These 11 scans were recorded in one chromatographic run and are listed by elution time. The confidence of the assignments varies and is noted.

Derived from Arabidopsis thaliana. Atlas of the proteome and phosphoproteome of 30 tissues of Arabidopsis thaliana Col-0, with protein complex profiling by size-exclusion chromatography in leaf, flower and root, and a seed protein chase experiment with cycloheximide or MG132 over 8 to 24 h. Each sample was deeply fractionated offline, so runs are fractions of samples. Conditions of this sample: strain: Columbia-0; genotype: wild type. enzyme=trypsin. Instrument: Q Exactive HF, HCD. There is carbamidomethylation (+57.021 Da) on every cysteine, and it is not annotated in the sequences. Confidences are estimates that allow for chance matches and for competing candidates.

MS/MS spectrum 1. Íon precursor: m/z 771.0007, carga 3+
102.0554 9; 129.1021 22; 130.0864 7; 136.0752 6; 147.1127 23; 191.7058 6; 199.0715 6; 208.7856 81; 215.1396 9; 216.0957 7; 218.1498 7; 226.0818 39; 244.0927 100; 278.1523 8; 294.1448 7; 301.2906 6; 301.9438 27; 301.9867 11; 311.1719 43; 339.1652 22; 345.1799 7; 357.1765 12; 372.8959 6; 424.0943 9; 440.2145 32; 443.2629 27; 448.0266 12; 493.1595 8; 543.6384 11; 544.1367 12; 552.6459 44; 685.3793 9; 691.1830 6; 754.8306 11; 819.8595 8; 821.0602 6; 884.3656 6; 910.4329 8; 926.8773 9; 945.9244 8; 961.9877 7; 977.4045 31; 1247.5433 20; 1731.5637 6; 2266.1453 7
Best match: ENITSEEM(+15.99)ISEENHQSSAMK with an M+1 precursor
Certainty: 0.90
Fragment assignments: 102.06: a1, 129.10: y1-H2O, 130.09: y1-NH3, 147.11: y1, 215.14: int IT, 216.10: a2, 226.08: b2-H2O, 244.09: b2, 278.15: y2, 339.17: b3-H2O, 357.18: b3, 440.21: b4-H2O, 493.16: int SEEM(+15.99), 926.88: y16²⁺, 977.40: y17²⁺, 1247.54: y11

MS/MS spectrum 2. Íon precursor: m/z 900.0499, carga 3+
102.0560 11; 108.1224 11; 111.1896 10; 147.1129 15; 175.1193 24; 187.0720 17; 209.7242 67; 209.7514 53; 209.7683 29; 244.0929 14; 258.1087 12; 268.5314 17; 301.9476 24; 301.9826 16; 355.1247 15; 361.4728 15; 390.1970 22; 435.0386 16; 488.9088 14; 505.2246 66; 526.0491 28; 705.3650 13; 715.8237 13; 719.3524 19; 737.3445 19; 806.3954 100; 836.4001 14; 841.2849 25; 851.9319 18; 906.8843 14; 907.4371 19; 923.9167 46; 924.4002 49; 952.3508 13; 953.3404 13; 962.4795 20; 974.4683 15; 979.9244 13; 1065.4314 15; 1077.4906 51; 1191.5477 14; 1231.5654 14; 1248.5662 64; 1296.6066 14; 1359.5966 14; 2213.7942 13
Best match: NDGSSM(+15.99)TENLGEAQGNN(+0.98)GVSTIDNEK
Certainty: 0.85
Could also be: other (0.15)
Fragment assignments: 102.06: imm. E, 147.11: y1, 258.11: int GEA, 390.20: y3, 505.22: y4, 715.82: y14-NH3²⁺, 719.35: y6, 806.40: y7, 962.48: y9, 1077.49: y10, 1191.55: y11, 1248.57: y12, 1359.60: y13-NH3

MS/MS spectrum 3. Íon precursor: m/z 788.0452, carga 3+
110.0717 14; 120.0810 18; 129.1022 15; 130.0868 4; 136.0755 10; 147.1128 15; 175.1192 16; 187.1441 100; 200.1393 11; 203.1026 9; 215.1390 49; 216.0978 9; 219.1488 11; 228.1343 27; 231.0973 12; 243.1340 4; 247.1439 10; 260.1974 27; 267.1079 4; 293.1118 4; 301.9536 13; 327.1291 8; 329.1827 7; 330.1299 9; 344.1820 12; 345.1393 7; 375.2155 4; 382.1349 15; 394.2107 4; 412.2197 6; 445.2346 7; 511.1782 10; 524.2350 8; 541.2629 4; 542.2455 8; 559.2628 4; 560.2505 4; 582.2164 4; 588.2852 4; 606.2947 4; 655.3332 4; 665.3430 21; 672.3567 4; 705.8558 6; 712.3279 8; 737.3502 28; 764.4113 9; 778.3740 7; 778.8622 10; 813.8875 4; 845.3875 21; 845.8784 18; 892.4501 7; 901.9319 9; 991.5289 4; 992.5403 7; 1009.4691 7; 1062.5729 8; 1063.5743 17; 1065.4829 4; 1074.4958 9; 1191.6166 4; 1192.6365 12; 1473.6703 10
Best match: TLETNISEPEAM(+15.99)HSETSLDLK with an M+1 precursor
Certainty: 0.98
Fragment assignments: 110.07: imm. H, 129.10: y1-H2O, 130.09: y1-NH3, 147.11: y1, 187.14: a2, 200.14: int NI-CO, 203.10: int ET-CO, 215.14: b2, 216.10: int TN, 228.13: int NI, 231.10: int ET, 243.13: int LE, 260.20: y2, 327.13: int ETN-H2O, 329.18: int TNI, 344.18: b3, 345.14: int ETN, 394.21: y7-H2O²⁺, 445.23: b4, 541.26: b5-H2O, 542.25: b5-NH3, 559.26: b5, 655.33: b6-NH3, 672.36: b6, 737.35: y13²⁺, 778.86: b14²⁺, 845.39: y15²⁺, 892.45: y8, 901.93: y16²⁺, 1009.47: y18²⁺, 1065.48: y19-NH3²⁺, 1473.67: y13

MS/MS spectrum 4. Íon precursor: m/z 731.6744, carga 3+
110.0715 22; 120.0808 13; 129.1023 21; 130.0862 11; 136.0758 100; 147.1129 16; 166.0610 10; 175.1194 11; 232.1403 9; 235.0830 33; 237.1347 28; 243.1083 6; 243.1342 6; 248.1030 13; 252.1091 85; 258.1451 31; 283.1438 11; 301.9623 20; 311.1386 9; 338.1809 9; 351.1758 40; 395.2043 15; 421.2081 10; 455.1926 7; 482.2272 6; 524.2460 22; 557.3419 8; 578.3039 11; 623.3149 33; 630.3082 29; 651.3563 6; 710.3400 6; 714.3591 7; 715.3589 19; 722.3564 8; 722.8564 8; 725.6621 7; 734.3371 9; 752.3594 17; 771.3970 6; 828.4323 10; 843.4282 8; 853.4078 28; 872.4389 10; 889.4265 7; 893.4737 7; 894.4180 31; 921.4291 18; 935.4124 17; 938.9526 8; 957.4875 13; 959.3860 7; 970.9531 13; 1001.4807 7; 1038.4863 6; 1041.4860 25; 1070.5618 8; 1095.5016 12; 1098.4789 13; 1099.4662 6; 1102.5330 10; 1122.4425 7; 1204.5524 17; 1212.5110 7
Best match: NHVGFDSDSYLELHNLGM(+15.99)K with an M+1 precursor
Certainty: 0.98
Species: Arabidopsis thaliana
Fragment assignments: 110.07: imm. H, 120.08: imm. F, 129.10: y1-H2O, 130.09: y1-NH3, 136.08: imm. Y, 147.11: y1, 235.08: b2-NH3, 237.13: int HV, 243.13: int LE, 252.11: b2, 351.18: b3, 578.30: y5, 651.36: y6-CH4SO, 715.36: y6, 725.66: prec-NH3³⁺, 828.43: y7, 921.43: b16²⁺, 938.95: y17-CH4SO²⁺, 957.49: y8, 959.39: b9, 970.95: y17²⁺, 1070.56: y9, 1122.44: b10

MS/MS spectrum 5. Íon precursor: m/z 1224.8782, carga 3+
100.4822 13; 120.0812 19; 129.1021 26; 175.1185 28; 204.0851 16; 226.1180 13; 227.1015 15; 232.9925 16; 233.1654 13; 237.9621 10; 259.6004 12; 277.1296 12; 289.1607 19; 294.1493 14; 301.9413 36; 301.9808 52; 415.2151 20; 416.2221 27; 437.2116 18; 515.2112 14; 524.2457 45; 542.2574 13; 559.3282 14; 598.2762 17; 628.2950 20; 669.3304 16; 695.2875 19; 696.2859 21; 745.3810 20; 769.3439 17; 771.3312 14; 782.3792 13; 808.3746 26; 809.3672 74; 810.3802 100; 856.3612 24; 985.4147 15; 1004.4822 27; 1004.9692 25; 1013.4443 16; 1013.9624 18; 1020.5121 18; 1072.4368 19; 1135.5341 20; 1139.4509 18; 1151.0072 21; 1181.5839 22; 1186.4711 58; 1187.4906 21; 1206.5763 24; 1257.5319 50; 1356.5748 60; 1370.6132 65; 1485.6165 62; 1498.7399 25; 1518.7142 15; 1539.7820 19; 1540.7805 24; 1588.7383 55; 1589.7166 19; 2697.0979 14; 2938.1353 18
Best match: SNKPDGGDSGDQVIFAGPETNVEGLNSESNMSFDR with an M+2 precursor
Certainty: 0.90
Fragment assignments: 120.08: imm. F, 175.12: y1, 226.12: int AGP, 437.21: y3, 524.25: y4, 542.26: b5, 769.34: y6, 771.33: b8, 856.36: y7, 985.41: y8, 1013.44: y18²⁺, 1072.44: y9, 1151.01: y21²⁺, 1186.47: y10, 1257.53: b13, 1356.57: y12, 1370.61: b14, 1485.62: y13, 1588.74: b16

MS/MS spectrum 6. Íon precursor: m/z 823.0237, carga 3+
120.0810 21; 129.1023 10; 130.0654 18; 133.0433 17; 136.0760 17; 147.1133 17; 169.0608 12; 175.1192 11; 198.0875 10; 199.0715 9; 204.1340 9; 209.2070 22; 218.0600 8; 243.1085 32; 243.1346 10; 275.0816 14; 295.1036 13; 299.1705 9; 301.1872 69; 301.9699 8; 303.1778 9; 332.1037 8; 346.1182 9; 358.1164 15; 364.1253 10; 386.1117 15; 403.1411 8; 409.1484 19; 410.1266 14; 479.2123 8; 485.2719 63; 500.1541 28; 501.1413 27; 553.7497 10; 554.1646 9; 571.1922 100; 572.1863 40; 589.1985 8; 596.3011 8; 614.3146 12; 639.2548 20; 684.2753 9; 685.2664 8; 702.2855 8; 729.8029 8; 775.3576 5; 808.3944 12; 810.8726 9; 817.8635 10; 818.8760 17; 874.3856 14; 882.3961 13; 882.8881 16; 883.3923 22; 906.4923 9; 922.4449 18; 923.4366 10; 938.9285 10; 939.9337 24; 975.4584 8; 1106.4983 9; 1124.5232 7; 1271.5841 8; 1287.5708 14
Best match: EGGCNAIESYVFW(+31.99)NGHEPSPGK
Certainty: 0.90
Fragment assignments: 120.08: imm. F, 129.10: y1-H2O, 133.04: imm. C(cam), 136.08: imm. Y, 147.11: y1, 169.06: b2-H2O, 204.13: y2, 218.06: int GC, 243.13: int IE, 275.08: int CN, 299.17: int NAI, 301.19: y3, 332.10: int GCN, 346.12: int CNA, 386.11: b4-H2O, 403.14: int GCNA, 479.21: int ESYV, 485.27: y5, 500.15: b5-H2O, 501.14: b5-NH3, 571.19: b6-H2O, 572.19: b6-NH3, 589.20: b6, 596.30: y6-H2O, 614.31: y6, 684.28: b7-H2O, 685.27: b7-NH3, 702.29: b7, 775.36: y13²⁺, 808.39: y8, 818.88: y14²⁺, 874.39: y15-H2O²⁺, 883.39: y15²⁺, 922.44: y9, 939.93: y16²⁺, 975.46: y17²⁺, 1287.57: y11

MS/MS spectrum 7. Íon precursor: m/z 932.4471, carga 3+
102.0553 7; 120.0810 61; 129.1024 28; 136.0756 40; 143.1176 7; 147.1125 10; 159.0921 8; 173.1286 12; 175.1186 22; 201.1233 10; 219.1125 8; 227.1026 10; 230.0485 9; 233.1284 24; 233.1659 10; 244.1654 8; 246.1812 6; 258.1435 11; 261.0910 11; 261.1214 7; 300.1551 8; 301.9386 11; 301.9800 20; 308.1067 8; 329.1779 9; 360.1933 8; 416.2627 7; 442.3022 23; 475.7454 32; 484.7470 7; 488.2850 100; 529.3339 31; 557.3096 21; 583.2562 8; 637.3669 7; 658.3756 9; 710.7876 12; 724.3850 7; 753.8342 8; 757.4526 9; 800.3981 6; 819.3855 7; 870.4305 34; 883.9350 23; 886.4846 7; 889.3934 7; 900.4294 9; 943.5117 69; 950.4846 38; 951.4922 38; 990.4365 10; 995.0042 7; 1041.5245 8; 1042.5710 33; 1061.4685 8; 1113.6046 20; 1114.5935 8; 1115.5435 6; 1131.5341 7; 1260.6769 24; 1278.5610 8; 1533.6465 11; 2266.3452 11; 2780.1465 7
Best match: IFSHCLDNM(+15.99)N(+0.98)GGGIFAVGEVESPVVK with an M+2 precursor
Certainty: 0.80
Could also be: IFSHCLDN(+0.98)M(+15.99)NGGGIFAVGEVESPVVK with an M+2 precursor (0.10)
Fragment assignments for the leading candidate: 102.06: imm. E, 120.08: imm. F, 129.10: y1-H2O, 147.11: y1, 173.13: y3²⁺, 233.17: a2, 246.18: y2, 442.30: y4, 529.33: y5, 557.31: y11²⁺, 658.38: y6, 710.79: b13²⁺, 757.45: y7, 886.48: y8, 943.51: y9, 1042.57: y10, 1113.60: y11, 1260.68: y12, 1533.65: b14

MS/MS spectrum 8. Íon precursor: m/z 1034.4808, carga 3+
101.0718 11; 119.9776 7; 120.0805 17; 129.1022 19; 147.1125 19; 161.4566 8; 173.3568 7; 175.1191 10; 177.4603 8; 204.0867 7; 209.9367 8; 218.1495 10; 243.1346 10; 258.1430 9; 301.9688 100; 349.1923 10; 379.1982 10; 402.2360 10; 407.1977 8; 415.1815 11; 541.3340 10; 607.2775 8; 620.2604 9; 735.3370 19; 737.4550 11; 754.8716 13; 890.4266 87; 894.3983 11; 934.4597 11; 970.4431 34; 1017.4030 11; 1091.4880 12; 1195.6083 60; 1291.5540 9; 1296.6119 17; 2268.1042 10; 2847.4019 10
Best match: KATTPEFDPPPDFTNM(+15.99)GFDQIQEEMAK with an M+1 precursor
Certainty: 0.80
Could also be: KATTPEFDPPPDFTN(+0.98)M(+15.99)GFDQIQEEMAK (0.05)
Species: Arabidopsis thaliana
Fragment assignments for the leading candidate: 101.07: imm. Q, 120.08: imm. F, 129.10: y1-H2O, 147.11: y1, 218.15: y2, 349.19: y3, 379.20: b7-H2O²⁺, 402.24: b4, 607.28: y5, 735.34: y6, 890.43: b8, 894.40: b16-H2O²⁺, 970.44: b9-NH3, 1091.49: y9, 1296.61: b12

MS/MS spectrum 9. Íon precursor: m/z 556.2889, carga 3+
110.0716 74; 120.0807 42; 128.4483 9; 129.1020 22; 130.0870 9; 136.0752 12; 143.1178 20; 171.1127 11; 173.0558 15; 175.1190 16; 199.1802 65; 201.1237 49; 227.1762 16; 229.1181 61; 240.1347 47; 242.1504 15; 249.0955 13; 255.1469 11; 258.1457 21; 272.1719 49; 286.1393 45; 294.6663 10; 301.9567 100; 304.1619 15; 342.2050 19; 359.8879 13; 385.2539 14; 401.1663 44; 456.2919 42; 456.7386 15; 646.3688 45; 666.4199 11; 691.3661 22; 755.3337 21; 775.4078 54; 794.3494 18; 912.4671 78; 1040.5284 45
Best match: DGLDIIQHEW(+3.99)ALPR
Certainty: 0.90
Species: Arabidopsis thaliana
Fragment assignments: 110.07: imm. H, 143.12: int GL-CO, 171.11: int GL, 173.06: b2, 175.12: y1, 199.18: int II-CO, 201.12: int LD-CO, 227.18: int II, 229.12: int LD, 242.15: int IQ, 255.15: y2-NH3, 258.15: a3, 272.17: y2, 286.14: b3, 342.21: int LDI, 385.25: y3, 401.17: b4, 456.29: y4, 456.74: y7²⁺, 646.37: y5, 691.37: y11²⁺, 775.41: y6, 912.47: y7, 1040.53: y8

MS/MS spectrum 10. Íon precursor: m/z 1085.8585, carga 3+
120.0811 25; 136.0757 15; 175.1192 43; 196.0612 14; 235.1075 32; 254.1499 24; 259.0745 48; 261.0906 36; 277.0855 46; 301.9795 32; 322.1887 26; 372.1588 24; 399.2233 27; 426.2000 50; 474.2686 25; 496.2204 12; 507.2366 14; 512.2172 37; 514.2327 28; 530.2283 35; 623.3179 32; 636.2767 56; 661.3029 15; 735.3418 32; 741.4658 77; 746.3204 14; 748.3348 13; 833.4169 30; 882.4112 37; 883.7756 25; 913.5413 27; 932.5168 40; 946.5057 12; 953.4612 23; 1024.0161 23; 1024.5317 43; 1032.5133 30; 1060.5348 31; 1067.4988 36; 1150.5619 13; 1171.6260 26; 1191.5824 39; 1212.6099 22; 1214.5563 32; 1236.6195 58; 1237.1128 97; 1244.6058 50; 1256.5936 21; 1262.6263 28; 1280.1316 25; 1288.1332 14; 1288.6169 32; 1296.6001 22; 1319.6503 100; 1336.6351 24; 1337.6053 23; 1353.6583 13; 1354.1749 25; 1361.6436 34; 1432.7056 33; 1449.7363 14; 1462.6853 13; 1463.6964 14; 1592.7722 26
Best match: EM(+15.99)LGTFSPQAEPYTHVMFEETAPSGLLVR with an M+2 precursor
Certainty: 0.90
Species: Arabidopsis thaliana
Fragment assignments: 120.08: imm. F, 136.08: imm. Y, 175.12: y1, 259.07: b2-H2O, 277.09: b2, 372.16: b3-H2O, 426.20: int PQAE, 530.23: b5-H2O, 741.47: y7, 913.54: y9, 1024.02: y18²⁺, 1171.63: y11, 1236.62: y22²⁺, 1237.11: y22²⁺ 13C, 1280.13: y23²⁺, 1296.60: b23-H2O²⁺, 1353.66: y24²⁺, 1432.71: y26²⁺, 1449.74: y13

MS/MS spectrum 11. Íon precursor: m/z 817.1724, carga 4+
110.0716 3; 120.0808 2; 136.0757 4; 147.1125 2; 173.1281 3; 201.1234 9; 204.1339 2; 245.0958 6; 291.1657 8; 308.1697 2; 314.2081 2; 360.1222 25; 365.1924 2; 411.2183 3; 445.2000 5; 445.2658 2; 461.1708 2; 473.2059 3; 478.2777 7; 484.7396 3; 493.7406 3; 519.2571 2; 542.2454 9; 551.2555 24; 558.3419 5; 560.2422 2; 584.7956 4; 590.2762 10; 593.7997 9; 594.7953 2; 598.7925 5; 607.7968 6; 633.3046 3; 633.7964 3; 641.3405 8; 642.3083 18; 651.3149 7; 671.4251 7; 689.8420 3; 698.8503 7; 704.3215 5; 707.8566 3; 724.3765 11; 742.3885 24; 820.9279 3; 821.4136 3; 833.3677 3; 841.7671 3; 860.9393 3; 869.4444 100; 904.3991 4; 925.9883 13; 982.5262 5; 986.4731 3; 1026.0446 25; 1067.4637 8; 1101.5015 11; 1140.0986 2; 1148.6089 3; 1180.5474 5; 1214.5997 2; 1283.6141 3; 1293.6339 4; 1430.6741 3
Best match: LGHGIYTPM(+15.99)DISLLPPLHLIYAENPSDSGK with an M+1 precursor
Certainty: 0.98
Fragment assignments: 110.07: imm. H, 136.08: imm. Y, 147.11: y1, 173.13: int IS-CO, 201.12: int IS, 204.13: y2, 245.10: int PM(+15.99), 291.17: y3, 308.17: b3, 314.21: int ISL, 360.12: int PM(+15.99)D, 365.19: b4, 411.22: b8-H2O²⁺, 461.17: int TPM(+15.99)D, 473.21: int PM(+15.99)DI, 478.28: b5, 484.74: b9-H2O²⁺, 493.74: b9²⁺, 542.25: b10-H2O²⁺, 551.26: b10²⁺, 558.34: int PPLHL, 560.24: int PM(+15.99)DIS, 590.28: y6, 598.79: b11-H2O²⁺, 607.80: b11²⁺, 641.34: b6, 642.31: b12-H2O²⁺, 651.31: b12²⁺, 671.43: int PPLHLI, 698.85: b13-H2O²⁺, 704.32: y7, 707.86: b13²⁺, 724.38: b7-H2O, 742.39: b7, 833.37: y8, 841.77: y23³⁺, 860.94: y16-NH3²⁺, 869.44: y16²⁺, 904.40: y9, 925.99: y17²⁺, 982.53: y18²⁺, 986.47: b9, 1026.04: y19²⁺, 1067.46: y10, 1101.50: b10, 1140.10: y21²⁺, 1180.55: y11, 1214.60: b11, 1283.61: b12-H2O, 1293.63: y12